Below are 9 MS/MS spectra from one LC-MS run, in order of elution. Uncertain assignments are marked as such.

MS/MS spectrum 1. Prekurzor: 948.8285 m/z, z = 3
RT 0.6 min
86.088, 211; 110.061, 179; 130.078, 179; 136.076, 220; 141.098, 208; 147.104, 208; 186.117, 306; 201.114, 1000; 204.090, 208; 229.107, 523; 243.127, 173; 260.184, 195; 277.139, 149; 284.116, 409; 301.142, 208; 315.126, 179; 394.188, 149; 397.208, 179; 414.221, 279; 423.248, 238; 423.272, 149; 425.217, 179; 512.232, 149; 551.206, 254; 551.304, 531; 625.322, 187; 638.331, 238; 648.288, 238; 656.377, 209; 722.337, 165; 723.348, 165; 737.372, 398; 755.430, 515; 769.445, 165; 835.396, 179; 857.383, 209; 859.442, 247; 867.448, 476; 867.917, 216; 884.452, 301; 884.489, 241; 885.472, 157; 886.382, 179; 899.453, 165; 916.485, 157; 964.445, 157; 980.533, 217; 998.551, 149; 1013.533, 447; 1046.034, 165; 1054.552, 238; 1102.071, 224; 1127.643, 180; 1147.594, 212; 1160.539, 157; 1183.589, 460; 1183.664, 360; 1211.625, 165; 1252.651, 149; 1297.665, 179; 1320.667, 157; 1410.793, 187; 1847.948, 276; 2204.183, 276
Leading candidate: (cam)-DILDKIELIGNENHGLYLADQYIK (prob. 20%) / DILDK(cam)IELIGNENHGLYLADQYIK (prob. 10%)
Peak labels (first sequence): {"737.372": "y6+", "1013.533": "y8+", "867.917": "y15++", "1847.948": "y16+", "1102.071": "y19++", "755.430": "b6+", "884.489": "b7+", "916.485": "b16++", "1054.552": "b18++", "1147.594": "b20++", "1211.625": "b21++", "625.322": "b5-NH3+", "867.448": "b7-NH3+", "980.533": "b8-NH3+", "1046.034": "b18-NH3++", "136.076": "imm(Y)"}

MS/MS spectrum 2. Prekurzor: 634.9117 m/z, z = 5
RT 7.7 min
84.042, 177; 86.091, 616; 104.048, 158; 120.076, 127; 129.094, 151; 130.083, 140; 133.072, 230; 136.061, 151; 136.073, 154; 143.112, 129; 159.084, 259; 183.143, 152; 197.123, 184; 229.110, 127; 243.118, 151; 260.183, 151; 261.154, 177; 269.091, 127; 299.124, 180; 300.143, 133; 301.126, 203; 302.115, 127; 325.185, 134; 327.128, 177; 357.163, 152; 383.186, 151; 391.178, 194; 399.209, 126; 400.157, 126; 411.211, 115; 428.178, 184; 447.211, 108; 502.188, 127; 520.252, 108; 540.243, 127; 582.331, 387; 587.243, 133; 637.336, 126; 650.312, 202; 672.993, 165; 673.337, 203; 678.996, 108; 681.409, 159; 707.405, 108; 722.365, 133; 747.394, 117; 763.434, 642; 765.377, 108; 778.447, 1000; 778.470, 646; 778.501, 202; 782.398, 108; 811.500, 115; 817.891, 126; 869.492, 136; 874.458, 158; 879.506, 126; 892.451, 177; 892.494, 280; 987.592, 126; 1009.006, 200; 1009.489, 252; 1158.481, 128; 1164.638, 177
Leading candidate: (cam)-KGVSAHQITTGEAC(cam)HLEASMIEGAFDLLK (prob. 15%) / KGVSAH(cam)QITTGEAC(cam)HLEASMIEGAFDLLK (prob. 10%) / K(cam)GVSAHQITTGEAC(cam)HLEASMIEGAFDLLK (prob. 5%)
Peak labels (first sequence): {"763.434": "y7+", "892.494": "y8+", "637.336": "b6+", "817.891": "b15++", "678.996": "b19+++", "874.458": "y8-H2O+", "325.185": "b3-NH3+", "747.394": "b7-H2O+", "1009.489": "b19-NH3++"}

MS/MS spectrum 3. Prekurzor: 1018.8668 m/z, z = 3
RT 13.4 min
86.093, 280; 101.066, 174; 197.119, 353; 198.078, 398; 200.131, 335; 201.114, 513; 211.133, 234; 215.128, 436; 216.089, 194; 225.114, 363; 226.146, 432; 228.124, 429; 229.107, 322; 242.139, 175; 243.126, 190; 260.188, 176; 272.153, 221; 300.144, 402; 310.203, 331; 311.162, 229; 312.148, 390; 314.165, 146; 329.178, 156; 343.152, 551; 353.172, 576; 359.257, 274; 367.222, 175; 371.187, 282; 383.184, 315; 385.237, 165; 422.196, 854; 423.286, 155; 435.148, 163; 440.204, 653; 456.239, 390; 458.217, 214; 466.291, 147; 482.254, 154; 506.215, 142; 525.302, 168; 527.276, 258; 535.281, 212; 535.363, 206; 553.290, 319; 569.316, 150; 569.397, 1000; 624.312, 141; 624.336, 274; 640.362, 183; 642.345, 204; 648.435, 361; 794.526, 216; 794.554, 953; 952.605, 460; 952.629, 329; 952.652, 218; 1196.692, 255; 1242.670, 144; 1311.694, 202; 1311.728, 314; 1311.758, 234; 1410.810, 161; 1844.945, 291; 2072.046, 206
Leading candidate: ELQSLALDINIFGDDVDEDGVPKPIVIK at M+2 (prob. 45%) / ELQSLALDIN(deam)IFGDDVDEDGVPKPIVIK at M+1 (prob. 15%)
Peak labels (first sequence): {"359.257": "y3+", "569.397": "y5+", "794.554": "y7+", "371.187": "b3+", "458.217": "b4+", "642.345": "b6+", "440.204": "b4-H2O+", "553.290": "b5-H2O+", "624.336": "b6-H2O+", "86.093": "imm(L/I)"}

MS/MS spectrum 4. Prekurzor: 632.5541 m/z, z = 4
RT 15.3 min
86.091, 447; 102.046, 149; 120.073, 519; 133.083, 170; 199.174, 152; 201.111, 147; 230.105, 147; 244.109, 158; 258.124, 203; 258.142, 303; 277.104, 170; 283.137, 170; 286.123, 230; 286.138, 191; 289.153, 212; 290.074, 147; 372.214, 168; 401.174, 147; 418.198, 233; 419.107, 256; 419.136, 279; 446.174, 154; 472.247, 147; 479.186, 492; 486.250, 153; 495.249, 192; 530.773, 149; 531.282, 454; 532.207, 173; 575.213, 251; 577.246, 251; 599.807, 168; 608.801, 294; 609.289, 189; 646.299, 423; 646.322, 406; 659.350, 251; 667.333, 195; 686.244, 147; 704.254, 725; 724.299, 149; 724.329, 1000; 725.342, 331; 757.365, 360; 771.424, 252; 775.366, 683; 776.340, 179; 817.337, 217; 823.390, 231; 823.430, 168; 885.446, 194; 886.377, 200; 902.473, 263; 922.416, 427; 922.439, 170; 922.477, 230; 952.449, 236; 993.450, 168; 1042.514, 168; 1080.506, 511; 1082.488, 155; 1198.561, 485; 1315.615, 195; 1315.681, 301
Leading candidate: AQLHHAIMSASSVIEEVFN(-nh3)DFAK (prob. 25%)
Peak labels: {"724.329": "y6+", "823.390": "y7+", "952.449": "y8+", "771.424": "b7+", "902.473": "b8+", "495.249": "b9++", "530.773": "b10++", "667.333": "b13++", "725.342": "y13-H2O++", "885.446": "b8-NH3+", "486.250": "b9-H2O++", "1042.514": "b10-H2O+", "608.801": "b12-H2O++", "609.289": "b12-NH3++", "1315.681": "b13-H2O+"}

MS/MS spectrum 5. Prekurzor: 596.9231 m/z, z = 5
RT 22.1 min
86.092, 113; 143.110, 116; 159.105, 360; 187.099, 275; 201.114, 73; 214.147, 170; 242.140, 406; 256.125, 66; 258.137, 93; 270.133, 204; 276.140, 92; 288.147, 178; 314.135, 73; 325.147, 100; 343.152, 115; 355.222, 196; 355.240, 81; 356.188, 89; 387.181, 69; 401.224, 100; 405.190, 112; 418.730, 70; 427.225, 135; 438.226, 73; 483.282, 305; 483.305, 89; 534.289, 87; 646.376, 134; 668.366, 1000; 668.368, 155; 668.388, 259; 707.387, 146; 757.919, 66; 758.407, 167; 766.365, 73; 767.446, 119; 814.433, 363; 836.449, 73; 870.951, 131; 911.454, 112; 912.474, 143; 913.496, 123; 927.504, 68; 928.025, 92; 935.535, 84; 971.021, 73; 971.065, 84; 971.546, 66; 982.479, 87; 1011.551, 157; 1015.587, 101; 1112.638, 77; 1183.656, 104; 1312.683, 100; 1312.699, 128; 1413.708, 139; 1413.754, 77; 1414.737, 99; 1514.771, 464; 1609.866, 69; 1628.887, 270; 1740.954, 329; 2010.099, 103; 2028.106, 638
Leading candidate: (cam)-IALQNAVSVSSLLLTTEATVHEIKEEK (prob. 65%)
Peak labels: {"405.190": "y3+", "646.376": "y5+", "912.474": "y7+", "1011.551": "y8+", "1312.683": "y11+", "438.226": "y11+++", "1413.708": "y12+", "1514.771": "y13+", "814.433": "y14++", "1740.954": "y15+", "927.504": "y16++", "971.021": "y17++", "2028.106": "y18+", "355.240": "b3+", "668.368": "b6+", "767.446": "b7+", "387.181": "y3-H2O+", "758.407": "y6-NH3+", "1609.866": "y14-H2O+", "2010.099": "y18-H2O+", "1183.656": "y22-H2O++", "836.449": "b8-H2O+", "935.535": "b9-H2O+"}

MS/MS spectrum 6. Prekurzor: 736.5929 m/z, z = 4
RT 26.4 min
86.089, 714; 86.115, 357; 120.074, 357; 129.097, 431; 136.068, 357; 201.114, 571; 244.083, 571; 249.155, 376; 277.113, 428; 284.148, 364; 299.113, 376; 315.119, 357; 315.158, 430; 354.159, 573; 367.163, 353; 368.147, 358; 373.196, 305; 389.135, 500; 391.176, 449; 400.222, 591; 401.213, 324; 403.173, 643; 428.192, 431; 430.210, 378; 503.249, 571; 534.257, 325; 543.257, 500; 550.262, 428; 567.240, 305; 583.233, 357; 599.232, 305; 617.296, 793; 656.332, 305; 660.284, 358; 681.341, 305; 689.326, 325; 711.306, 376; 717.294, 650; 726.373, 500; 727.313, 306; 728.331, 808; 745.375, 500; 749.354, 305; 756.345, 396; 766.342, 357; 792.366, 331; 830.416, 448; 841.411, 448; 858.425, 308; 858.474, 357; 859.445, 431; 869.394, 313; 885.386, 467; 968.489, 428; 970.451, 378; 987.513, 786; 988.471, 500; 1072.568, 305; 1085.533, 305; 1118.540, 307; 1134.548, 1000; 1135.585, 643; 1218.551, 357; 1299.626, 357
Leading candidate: AGDAIC(cam)EVSSIDLSNLYFELQNNQNK at M+1 (prob. 30%) / AGDAIC(cam)EVSSIDLSN(deam)LYFELQNNQNK (prob. 15%)
Peak labels (first sequence): {"503.249": "y4+", "617.296": "y5+", "1134.548": "y9+", "717.294": "b7+", "1218.551": "b12+", "728.331": "y6-NH3+", "841.411": "y7-NH3+", "970.451": "y8-NH3+", "968.489": "y16-NH3++", "885.386": "b9-H2O+"}

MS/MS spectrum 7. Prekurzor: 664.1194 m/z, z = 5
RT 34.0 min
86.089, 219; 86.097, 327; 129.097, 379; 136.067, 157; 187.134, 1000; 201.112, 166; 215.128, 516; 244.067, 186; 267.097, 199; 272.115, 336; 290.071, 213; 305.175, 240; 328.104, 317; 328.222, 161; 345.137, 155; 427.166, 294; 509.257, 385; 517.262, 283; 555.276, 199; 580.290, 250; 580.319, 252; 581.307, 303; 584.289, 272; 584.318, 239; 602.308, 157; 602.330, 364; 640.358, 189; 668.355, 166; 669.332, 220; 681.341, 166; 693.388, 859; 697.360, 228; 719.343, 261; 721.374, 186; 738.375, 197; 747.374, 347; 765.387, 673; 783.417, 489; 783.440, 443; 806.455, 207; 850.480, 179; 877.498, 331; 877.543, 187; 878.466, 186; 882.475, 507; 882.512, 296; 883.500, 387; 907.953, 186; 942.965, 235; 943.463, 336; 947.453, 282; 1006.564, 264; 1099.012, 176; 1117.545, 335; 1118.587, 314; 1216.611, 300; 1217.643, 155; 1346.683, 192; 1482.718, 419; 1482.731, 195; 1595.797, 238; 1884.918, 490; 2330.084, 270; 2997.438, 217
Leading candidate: RVSSATYITGDDDKDLASADDIEALIASFGAK at M+1 (prob. 90%)
Bonds covered: 8 of 31
Peak labels: {"580.319": "y6+", "693.388": "y7+", "877.498": "y9+", "1006.564": "y10+", "602.330": "b6+", "765.387": "b7+", "878.466": "b8+", "1099.012": "b21++", "1217.643": "y12-NH3+", "584.318": "b6-H2O+", "747.374": "b7-H2O+", "850.480": "a8+", "86.097": "imm(L/I)"}

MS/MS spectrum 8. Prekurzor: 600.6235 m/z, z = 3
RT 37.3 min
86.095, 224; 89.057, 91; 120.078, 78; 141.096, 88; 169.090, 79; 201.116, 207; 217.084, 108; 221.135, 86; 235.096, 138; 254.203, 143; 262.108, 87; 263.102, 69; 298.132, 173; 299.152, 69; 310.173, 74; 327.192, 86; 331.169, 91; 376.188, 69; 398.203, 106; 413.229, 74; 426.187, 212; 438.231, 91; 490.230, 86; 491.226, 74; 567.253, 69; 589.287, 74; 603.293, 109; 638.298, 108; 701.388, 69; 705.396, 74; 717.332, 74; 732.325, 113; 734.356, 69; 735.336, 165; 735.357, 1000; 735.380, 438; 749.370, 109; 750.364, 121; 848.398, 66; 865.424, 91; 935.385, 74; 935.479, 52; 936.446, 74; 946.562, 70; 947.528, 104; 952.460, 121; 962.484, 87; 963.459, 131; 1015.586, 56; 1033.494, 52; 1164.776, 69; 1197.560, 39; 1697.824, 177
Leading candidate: DIFNLFN(deam)SIPAEQYK (prob. 75%) / DIFNLFNSIPAEQYK at M+1 (prob. 15%) / DIFN(deam)LFNSIPAEQYK (prob. 5%)
Peak labels (first sequence): {"310.173": "y2+", "438.231": "y3+", "735.357": "y6+", "935.479": "y8+", "1197.560": "y10+", "376.188": "b3+", "490.230": "b4+", "865.424": "b7+", "952.460": "b8+", "1033.494": "y9-NH3+", "848.398": "b7-NH3+", "86.095": "imm(L/I)"}

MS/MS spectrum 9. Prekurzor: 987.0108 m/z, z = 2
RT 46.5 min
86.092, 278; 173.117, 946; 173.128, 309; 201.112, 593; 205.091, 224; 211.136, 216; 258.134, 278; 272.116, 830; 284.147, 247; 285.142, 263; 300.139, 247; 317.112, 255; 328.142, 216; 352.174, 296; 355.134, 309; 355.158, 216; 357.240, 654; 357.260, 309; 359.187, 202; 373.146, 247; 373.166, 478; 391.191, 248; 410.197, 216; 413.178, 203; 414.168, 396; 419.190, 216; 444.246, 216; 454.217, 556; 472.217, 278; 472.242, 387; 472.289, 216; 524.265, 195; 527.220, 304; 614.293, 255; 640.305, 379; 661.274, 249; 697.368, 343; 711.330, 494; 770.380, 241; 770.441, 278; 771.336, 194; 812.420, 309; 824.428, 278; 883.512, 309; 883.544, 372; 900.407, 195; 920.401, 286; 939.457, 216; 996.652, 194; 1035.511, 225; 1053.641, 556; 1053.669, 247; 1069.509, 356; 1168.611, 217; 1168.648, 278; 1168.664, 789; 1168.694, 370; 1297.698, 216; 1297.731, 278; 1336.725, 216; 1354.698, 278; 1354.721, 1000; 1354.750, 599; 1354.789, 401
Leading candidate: TVGDVFGEN(deam)GLLNALDPIK (prob. 90%)
Bonds covered: 8 of 18
Peak labels: {"770.441": "y7+", "883.512": "y8+", "1053.641": "y10+", "1168.664": "y11+", "1297.698": "y12+", "1354.721": "y13+", "373.166": "b4+", "472.242": "b5+", "920.401": "b9+", "1336.725": "y13-H2O+", "355.158": "b4-H2O+", "173.128": "a2+", "444.246": "a5+", "419.190": "internal-GDVF"}

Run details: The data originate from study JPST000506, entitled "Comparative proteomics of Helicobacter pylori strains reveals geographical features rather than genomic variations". Conditions of this sample: organism: Helicobacter pylori. The digesting enzyme was trypsin.